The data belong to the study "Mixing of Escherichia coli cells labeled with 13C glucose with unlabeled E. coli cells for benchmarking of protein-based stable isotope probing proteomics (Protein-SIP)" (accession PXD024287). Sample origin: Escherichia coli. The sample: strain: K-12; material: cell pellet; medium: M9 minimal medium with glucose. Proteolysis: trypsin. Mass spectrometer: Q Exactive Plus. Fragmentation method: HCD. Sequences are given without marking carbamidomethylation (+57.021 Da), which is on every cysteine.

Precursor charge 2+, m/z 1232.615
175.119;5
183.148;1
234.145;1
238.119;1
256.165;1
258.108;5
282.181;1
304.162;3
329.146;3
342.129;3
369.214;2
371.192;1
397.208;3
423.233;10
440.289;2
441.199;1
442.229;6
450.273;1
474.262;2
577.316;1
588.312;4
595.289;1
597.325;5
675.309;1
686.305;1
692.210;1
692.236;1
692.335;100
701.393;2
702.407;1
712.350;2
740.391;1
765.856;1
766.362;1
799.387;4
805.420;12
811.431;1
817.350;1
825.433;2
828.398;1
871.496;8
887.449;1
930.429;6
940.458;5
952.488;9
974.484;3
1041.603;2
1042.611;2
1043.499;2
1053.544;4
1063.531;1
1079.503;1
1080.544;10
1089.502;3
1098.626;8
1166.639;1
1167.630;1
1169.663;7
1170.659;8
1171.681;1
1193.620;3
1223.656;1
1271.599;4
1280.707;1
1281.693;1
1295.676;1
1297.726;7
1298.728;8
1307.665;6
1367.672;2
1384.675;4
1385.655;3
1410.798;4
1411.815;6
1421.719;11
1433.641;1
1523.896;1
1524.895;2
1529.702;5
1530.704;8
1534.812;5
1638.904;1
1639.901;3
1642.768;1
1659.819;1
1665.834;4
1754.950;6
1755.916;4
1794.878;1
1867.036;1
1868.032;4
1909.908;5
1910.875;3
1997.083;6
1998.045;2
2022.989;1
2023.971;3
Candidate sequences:
#1 ADAALLDEMINNIQFIPGDFTR (prob. 0.99)
Mods: none | Matched intensity: 55% | Backbone bonds with an ion: 17 of 21 | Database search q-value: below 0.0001 | Source protein: ECA polysaccharide chain length modulation protein (wzzE, P0AG01) | Taxon: Escherichia coli | Observed mass: 2463.215 Da | Order not fixed by the main ion series: A1-A3, G18-D19, F20-T21
Peak assignments:
175.12 → y1 +R
423.23 → y3 +FT
595.29 → y5 +GD
692.34 → y6 +P
805.42 → y7 +I
952.49 → y8 +F
1080.54 → y9 +Q
1193.62 → y10 +I
1307.67 → y11 +N
1421.72 → y12 +N
1534.81 → y13 +I
1665.83 → y14 +M
1794.88 → y15 +E
1909.91 → y16 +D
2022.99 → y17 +L
258.11 → b3 +ADA
329.15 → b4 +A
442.23 → b5 +L
799.39 → b8 +LDE
930.43 → b9 +M
1043.50 → b10 +I
1271.60 → b12 +NN
1384.68 → b13 +I
1659.82 → b15 +QF
675.31 → y6-NH3
1063.53 → y9-NH3
1367.67 → b13-NH3
1642.77 → b15-NH3
2023.97 → b19-H2O
256.17 → internal-AAL
371.19 → internal-DAAL